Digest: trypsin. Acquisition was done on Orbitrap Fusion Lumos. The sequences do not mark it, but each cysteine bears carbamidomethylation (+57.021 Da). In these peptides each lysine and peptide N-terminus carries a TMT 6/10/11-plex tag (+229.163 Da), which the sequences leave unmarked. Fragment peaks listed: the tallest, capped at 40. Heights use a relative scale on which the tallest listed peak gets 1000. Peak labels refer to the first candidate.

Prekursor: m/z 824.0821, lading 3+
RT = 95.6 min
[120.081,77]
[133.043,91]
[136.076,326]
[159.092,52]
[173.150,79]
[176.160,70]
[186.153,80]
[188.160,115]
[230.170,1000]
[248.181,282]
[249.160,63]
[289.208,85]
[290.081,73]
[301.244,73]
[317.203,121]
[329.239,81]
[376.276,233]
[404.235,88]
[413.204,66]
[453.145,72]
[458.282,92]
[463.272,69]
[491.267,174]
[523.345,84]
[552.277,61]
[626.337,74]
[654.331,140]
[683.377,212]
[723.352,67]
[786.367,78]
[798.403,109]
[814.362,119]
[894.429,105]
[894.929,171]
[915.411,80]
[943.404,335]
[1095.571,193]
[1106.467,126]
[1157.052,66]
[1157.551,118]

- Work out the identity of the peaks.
  F immonium	120.081
C(cam) immonium	133.043
Y immonium	136.076
tag ion	230.170
a1	289.208
int. CE	290.081
b1	317.203
y1	376.276
b2	404.235
int. PSID	413.204
int. YCE	453.145
a3	463.272
b3	491.267
y2	523.345
y8(2+)	626.337
b4	654.331
y3	683.377
a5	786.367
y4	798.403
b5	814.362
b13(2+)	894.429
b13(2+) iso1	894.929
a6	915.411
b6	943.404
y7	1095.571
b7	1106.467

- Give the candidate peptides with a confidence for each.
  SSSYCEYLRPSIDCFK
Confidence: 0.99
Competing matches: nothing close

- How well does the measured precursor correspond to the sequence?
  The m/z calculates to 824.0764, so the error is +6.9 ppm.